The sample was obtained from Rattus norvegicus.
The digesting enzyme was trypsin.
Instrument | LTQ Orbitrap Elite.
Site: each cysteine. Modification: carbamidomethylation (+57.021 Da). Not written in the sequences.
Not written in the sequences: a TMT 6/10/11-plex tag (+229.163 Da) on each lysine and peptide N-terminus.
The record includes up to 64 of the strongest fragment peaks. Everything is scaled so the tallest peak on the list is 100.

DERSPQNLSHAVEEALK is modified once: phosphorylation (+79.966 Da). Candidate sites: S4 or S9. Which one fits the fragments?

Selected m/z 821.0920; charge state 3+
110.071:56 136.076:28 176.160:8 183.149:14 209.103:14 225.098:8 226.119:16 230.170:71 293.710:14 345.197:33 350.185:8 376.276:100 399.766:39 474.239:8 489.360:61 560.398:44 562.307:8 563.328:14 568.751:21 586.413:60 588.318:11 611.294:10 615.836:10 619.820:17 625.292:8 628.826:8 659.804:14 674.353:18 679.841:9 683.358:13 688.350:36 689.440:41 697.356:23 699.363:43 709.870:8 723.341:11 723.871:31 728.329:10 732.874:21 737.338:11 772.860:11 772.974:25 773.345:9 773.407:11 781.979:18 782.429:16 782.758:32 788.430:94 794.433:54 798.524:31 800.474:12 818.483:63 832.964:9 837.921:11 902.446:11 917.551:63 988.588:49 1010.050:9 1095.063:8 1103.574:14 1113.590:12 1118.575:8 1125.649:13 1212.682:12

DERS(ph)PQNLSHAVEEALK, modified at S4. A modification at S4 accounts for b7^2+ at 568.751, y13^2+ at 832.964 and y9 at 1212.682, whereas one at S9 does not.

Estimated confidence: 99%
Fragment ions: y1 376.28, parent-H3PO4^3+ 788.43, whole tag 230.17, y5 818.48, y6 917.55, y2 489.36, imm(H) 110.07, y7 988.59, y3 560.40, b4-H3PO4 699.36, y4 689.44, b10-H3PO4^2+ 688.35, b1 345.20, b11-H3PO4^2+ 723.87, b7^2+ 568.75, b9-H3PO4^2+ 619.82, int. PQ 226.12, y8^2+ 563.33, int. HA 209.10, b9-H2O^2+ 659.80, y8 1125.65, y9 1212.68, y5-H2O 800.47, b10^2+ 737.34, b12-H3PO4^2+ 773.41, b13-H3PO4^2+ 837.92, b11^2+ 772.86, b14-H3PO4^2+ 902.45, b10-H2O^2+ 728.33, y16-H3PO4^2+ 1010.05, y13^2+ 832.96, int. SH 225.10, b4-H3PO4^2+ 350.19, b2 474.24, b8^2+ 625.29